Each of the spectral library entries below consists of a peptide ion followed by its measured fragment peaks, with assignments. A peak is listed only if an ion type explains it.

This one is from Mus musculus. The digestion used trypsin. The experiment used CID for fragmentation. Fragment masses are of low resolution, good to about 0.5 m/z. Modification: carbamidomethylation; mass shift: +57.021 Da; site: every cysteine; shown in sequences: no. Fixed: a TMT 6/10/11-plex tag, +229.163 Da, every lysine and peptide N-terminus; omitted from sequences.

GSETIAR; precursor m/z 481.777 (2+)
[158.1, 0.07][y1-NH3] [175.1, 0.26][y1]
[229.2, 0.13][y2-NH3] [287.2, 0.04][b1]
[359.3, 0.05][y3] [374.2, 0.07][b2]
[460.3, 1.00][y4] [473.0, 0.74][prec-H2O++]
[503.2, 0.39][b3] [504.2, 0.04][b3 isotope]
[586.2, 0.08][b4-H2O] [587.2, 0.03][b4-H2O isotope]
[604.3, 0.34][b4] [676.3, 0.08][y6]
[717.3, 0.54][b5] [760.4, 0.05][a6]
[788.3, 0.57][b6] [789.3, 0.15][b6 isotope]
Match confidence: 98%

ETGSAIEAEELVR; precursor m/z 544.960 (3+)
[175.2, 0.12][y1] [274.2, 0.42][y2]
[387.3, 0.11][y3] [394.8, 0.36][b6++]
[423.3, 0.09][y7++] [459.3, 0.56][b7++]
[479.8, 0.08][y8++] [494.9, 0.49][b8++]
[516.4, 0.20][y4] [539.0, 0.22][prec-H2O+++]
[559.3, 0.19][b9++ or y10++] [604.3, 0.02][b4]
[623.8, 0.40][b10++] [638.0, 0.04][y12++]
[645.2, 0.25][y5] [646.3, 0.04][y5 isotope]
[675.3, 0.25][b5] [680.3, 1.00][b11++]
[716.2, 0.27][y6] [717.3, 0.04][y6 isotope]
[729.9, 0.94][b12++] [788.4, 0.14][b6]
[845.4, 0.24][y7]
Match confidence: 99%

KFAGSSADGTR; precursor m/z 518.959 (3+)
[333.1, 0.31][y3] [475.3, 0.03][b5++]
[509.9, 0.07][b6-H2O++] [512.9, 0.11][prec-H2O+++]
[554.2, 0.02][b7++] [611.8, 1.00][b8++]
[690.8, 0.09][b10++]
Match confidence: 99%

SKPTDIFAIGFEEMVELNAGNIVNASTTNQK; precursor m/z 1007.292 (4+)
[376.2, 0.10][y1] [618.1, 0.10][y3]
[719.2, 0.09][y4] [820.3, 0.08][y5]
[907.4, 0.18][y6] [945.9, 1.00][b22+++]
[978.6, 0.16][y7] [1062.5, 0.18][b15++]
[1092.3, 0.16][y8] [1100.6, 0.06][b6]
[1126.9, 0.11][b16++] [1183.4, 0.11][b17++]
[1191.7, 0.20][y9] [1300.8, 0.05][b8-H2O]
[1418.4, 0.11][b22++] [1468.0, 0.06][b23++]
Match confidence: 99%

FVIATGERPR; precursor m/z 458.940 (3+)
[175.1, 0.17][y1] [214.7, 0.29][y3++]
[254.1, 0.08][y2-H2O] [272.1, 0.21][y2]
[307.8, 0.07][y5++] [349.6, 0.22][y6-NH3++ or y6-H2O++]
[358.2, 0.23][y6++] [372.2, 0.06][b5-H2O++]
[411.2, 0.06][y3-NH3] [428.2, 0.10][y3]
[453.0, 1.00][prec-H2O+++] [476.2, 0.47][b2]
[477.3, 0.10][b2 isotope] [499.9, 0.22][y9++]
[540.2, 0.10][y4-NH3] [552.2, 0.36][b8++]
[589.2, 0.54][b3] [590.3, 0.11][b3 isotope]
[600.6, 0.33][b9++] [614.2, 0.11][y5]
[660.3, 0.40][b4] [661.3, 0.13][b4 isotope]
Match confidence: 99%